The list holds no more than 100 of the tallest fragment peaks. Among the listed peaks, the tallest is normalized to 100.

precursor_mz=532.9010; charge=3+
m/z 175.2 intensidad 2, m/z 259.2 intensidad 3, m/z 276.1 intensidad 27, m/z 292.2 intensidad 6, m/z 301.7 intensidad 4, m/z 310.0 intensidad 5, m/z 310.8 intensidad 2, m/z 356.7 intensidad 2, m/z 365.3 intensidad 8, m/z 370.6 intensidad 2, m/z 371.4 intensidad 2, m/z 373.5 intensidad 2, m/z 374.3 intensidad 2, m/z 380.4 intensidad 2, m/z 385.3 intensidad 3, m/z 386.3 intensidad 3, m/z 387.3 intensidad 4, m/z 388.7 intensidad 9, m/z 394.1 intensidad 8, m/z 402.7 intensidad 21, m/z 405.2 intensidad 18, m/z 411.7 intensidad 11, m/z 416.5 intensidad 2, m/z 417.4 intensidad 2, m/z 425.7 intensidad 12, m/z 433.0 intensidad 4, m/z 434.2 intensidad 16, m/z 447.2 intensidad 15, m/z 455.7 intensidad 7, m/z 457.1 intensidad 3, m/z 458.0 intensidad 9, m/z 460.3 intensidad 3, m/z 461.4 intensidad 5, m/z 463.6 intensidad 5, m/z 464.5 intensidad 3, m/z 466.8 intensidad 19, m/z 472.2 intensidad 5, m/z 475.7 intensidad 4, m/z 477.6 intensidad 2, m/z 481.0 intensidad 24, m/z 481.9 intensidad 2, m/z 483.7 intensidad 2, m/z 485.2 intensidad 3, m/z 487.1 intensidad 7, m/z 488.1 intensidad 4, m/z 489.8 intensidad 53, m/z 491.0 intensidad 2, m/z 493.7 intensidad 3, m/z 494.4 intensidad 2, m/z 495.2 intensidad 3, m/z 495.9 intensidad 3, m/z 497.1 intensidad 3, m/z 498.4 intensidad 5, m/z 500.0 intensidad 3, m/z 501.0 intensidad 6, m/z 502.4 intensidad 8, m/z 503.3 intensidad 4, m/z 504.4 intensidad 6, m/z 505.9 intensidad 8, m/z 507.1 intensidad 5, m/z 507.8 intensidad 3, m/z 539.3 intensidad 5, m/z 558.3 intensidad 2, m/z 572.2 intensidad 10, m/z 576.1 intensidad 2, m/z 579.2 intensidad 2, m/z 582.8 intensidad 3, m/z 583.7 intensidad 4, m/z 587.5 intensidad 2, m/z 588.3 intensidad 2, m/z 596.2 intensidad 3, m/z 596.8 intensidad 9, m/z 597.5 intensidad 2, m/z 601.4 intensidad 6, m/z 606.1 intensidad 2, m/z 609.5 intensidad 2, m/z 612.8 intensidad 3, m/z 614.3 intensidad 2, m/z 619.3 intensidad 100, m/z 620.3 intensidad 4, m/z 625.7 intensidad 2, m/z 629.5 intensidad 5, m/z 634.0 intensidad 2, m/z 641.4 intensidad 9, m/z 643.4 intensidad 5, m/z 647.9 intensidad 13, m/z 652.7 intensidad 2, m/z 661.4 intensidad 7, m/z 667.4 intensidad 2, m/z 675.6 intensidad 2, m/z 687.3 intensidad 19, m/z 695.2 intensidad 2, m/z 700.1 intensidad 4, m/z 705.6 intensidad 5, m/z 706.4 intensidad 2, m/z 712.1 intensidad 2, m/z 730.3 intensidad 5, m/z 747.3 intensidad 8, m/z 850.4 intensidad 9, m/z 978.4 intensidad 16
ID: NRDEGS(fo)YQVDETR
Match probability: 85%
Next best: none
PTMs: formylation on S6; Calculated mass: 1595.6812 Da; Mass error: -0.0 ppm; Share of listed intensity explained: 43%; Bond coverage: 7 of 12; Residues the ladder does not order: N1-G5, V9-D10
Annotated peaks: {"y1": 175.2, "y2": 276.1, "y3": 405.2, "y5": 619.3, "y6": 747.3, "y6(2+)": 374.3, "b5": 572.2, "b6": 687.3, "b7": 850.4, "b7(2+)": 425.7, "b8": 978.4, "b8(2+)": 489.8, "b10(2+)": 596.8, "y2-NH3": 259.2, "y3-H2O": 387.3, "y6-H2O(2+)": 365.3, "y5 13C": 620.3}

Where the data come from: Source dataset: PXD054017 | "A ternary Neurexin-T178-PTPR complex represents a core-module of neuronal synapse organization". The study's record names Mus musculus and Rattus norvegicus. The sample: material: brain membrane fraction; treatment: affinity purification with anti-NRX3; method: Orbitrap Elite, CID top10. Digestion protease: trypsin. Fragments were measured at unit resolution, so match them within 0.5 m/z.